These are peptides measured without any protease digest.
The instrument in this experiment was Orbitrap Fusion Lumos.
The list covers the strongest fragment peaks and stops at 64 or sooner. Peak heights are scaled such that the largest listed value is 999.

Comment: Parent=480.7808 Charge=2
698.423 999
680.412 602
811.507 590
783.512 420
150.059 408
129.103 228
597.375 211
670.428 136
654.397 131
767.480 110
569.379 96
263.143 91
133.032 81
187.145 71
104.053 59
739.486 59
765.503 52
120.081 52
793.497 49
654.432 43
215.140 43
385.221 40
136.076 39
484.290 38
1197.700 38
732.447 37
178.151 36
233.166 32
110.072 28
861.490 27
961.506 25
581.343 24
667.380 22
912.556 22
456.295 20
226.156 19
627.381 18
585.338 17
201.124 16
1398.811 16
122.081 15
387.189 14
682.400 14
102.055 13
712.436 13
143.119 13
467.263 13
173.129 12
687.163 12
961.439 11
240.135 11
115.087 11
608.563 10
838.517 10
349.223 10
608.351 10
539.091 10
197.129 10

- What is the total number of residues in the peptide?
  8 amino acid residues.

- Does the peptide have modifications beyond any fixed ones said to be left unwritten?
  No, none to report.

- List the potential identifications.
  1. VERVITIM, high

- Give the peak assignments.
  102.055  immonium E
104.053  immonium M
150.059  y1
187.145  int(IT-28)
197.129  int(IT-18)
201.124  a2
215.140  int(IT)
263.143  y2
385.221  b3
456.295  a4
467.263  b4-17
484.290  b4
569.379  a5
597.375  b5
670.428  a6
680.412  b6-18
698.423  b6
732.447  y6
783.512  a7
793.497  b7-18
811.507  b7
861.490  y7

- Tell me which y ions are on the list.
  y1, y2, y6 and y7.